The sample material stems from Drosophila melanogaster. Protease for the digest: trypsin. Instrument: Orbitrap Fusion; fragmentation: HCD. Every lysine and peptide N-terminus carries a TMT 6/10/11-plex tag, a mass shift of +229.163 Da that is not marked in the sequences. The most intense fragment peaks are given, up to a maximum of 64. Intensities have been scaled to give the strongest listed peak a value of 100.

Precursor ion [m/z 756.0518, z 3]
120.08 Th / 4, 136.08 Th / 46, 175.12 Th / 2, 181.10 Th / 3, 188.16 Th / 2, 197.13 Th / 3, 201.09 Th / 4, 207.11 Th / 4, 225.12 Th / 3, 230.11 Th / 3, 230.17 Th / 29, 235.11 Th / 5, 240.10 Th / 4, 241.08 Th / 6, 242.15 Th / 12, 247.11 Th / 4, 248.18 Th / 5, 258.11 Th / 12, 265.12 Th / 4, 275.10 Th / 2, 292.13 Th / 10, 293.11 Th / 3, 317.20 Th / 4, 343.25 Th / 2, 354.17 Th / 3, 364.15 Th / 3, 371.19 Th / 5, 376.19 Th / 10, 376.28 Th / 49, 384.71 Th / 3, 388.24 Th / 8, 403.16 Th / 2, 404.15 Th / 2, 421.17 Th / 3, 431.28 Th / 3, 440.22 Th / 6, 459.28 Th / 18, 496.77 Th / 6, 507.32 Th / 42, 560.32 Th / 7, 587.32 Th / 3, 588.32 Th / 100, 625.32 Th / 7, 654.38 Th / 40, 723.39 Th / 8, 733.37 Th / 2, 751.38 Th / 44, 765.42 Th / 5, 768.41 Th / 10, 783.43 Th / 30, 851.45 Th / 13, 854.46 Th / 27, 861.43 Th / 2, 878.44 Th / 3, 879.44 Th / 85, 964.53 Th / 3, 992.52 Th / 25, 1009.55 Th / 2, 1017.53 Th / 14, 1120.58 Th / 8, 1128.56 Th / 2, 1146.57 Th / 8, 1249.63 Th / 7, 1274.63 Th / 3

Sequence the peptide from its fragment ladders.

The uncharged mass of the precursor at m/z 756.0518 (3+) is 2265.134 Da.

y ions in order from the C-terminus, measured from water plus a proton (19.018):
y1 376.28: +357.26 = K(+229.16)
y2 507.32: +131.04 = M
y3 654.38: +147.06 = F
y4 783.43: +129.05 = E
y5 854.46: +71.03 = A
y6 1017.53: +163.07 = Y
y7 1146.57: +129.04 = E
y8 1274.63: +128.06 = Q
From the last y ion up to MH+: 991.51 = a gap that this step does not resolve

b series read N-terminus first; origin at a proton (1.007):
b1 317.20: +316.19 = S with the terminal +229.16
b2 388.24: +71.04 = A
b3 459.28: +71.04 = A
b4 588.32: +129.04 = E
b5 751.38: +163.06 = Y
b6 879.44: +128.06 = Q
b7 992.52: +113.08 = L/I
b8 1120.58: +128.06 = Q
b9 1249.63: +129.05 = E

Peptide: SAAEYQLQEYAEFMK | calculated mass: 2265.139 Da. The masses do not tell L from I, so that choice is not read from the ladders.

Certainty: very high
Fragment matches: [(120.08, "imm(F)"), (136.08, "imm(Y)"), (201.09, "internal AE"), (207.11, "internal YA-CO"), (230.11, "internal QE-CO"), (230.17, "whole tag"), (235.11, "internal YA"), (240.10, "internal QE-H2O"), (242.15, "internal QL"), (258.11, "internal QE"), (265.12, "internal EY-CO"), (275.10, "internal EY-H2O"), (292.13, "internal YQ"), (293.11, "internal EY"), (317.20, "b1"), (364.15, "internal AEY"), (371.19, "internal LQE"), (376.28, "y1"), (388.24, "b2"), (403.16, "internal EYQ-H2O"), (421.17, "internal EYQ"), (431.28, "a3"), (459.28, "b3"), (507.32, "y2"), (560.32, "a4"), (588.32, "b4"), (654.38, "y3"), (723.39, "a5"), (733.37, "b5-H2O"), (751.38, "b5"), (765.42, "y4-H2O"), (783.43, "y4"), (851.45, "a6"), (854.46, "y5"), (861.43, "b6-H2O"), (879.44, "b6"), (964.53, "a7"), (992.52, "b7"), (1017.53, "y6"), (1120.58, "b8"), (1128.56, "y7-H2O"), (1146.57, "y7"), (1249.63, "b9"), (1274.63, "y8")]